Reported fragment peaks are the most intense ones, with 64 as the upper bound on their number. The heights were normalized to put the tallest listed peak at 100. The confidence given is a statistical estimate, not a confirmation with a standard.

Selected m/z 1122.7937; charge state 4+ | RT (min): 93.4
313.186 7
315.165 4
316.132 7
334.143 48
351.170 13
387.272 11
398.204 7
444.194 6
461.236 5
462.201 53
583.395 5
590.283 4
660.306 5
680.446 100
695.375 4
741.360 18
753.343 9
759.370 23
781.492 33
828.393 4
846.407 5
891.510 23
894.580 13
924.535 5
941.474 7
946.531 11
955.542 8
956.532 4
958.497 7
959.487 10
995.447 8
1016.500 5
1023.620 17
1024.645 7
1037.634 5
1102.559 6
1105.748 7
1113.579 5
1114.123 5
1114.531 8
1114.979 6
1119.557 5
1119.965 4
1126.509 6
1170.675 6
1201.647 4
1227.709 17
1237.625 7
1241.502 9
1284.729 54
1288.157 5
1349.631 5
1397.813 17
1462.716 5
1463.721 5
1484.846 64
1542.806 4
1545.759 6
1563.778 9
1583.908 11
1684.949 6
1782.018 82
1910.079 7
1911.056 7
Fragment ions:
461.24: y4
590.28: y5
753.34: y6
995.45: y8
1241.50: y10
313.19: b3
924.54: b8
1037.63: b9
1542.81: b28^2
Ranked matches:
* AIQIKEQLLGQ[+0.9840]EDYEVALSVGHLASLYNYDMNQYENAEK | 0.20
* AIQIKEQLLGQEDYEVALSVGHLASLYN[+0.9840]YDMNQYENAEK | 0.20
* AIQIKEQLLGQEDYEVALSVGHLASLYNYDMNQYENAEK at M+1 | 0.10
Precursor neutral mass: 4487.146 Da

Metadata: The sample was taken from Homo sapiens. Sample details: strain: HEK293; material: cell lysate; extract: GFP-Trap affinity pull-down. The proteins had been digested by trypsin. Instrument = Q Exactive HF-X; fragmentation = HCD.